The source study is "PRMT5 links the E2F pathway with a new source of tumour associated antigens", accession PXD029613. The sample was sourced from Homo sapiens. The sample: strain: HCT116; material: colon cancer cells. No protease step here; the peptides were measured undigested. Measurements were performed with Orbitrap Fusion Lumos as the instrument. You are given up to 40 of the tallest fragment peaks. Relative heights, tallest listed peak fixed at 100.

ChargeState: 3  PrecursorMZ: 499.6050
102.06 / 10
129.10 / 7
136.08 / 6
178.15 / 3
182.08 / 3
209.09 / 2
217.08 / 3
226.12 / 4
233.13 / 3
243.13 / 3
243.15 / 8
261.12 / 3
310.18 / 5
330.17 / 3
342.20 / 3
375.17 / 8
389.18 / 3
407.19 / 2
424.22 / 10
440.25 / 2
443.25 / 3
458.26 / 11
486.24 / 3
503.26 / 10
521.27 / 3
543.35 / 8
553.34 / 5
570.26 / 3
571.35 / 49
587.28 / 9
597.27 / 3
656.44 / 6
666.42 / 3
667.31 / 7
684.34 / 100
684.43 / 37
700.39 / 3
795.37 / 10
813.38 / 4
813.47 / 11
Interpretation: KTDLLLEPYNKY (confidence 99%)
Precursor error: +0.6 ppm; Matched intensity: 92%; Bonds covered: 8 of 11; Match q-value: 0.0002; Protein's organism: Homo sapiens; Stretches of unproven order: K1-L4
Peak identities: 182.08 -> y1, 310.18 -> y2, 424.22 -> y3, 587.28 -> y4, 684.34 -> y5, 813.38 -> y6, 407.19 -> y6^2, 458.26 -> b4, 571.35 -> b5, 684.43 -> b6, 813.47 -> b7, 570.26 -> y4-17, 667.31 -> y5-17, 795.37 -> y6-18, 440.25 -> b4-18, 553.34 -> b5-18, 666.42 -> b6-18, 543.35 -> a5, 656.44 -> a6, 217.08 -> int(TD), 233.13 -> int(PY-28), 243.13 -> int(LE), 243.15 -> int(NK), 261.12 -> int(PY), 330.17 -> int(TDL), 342.20 -> int(DLL), 375.17 -> int(PYN), 443.25 -> int(TDLL), 503.26 -> int(PYNK), 102.06 -> E immonium, 136.08 -> Y immonium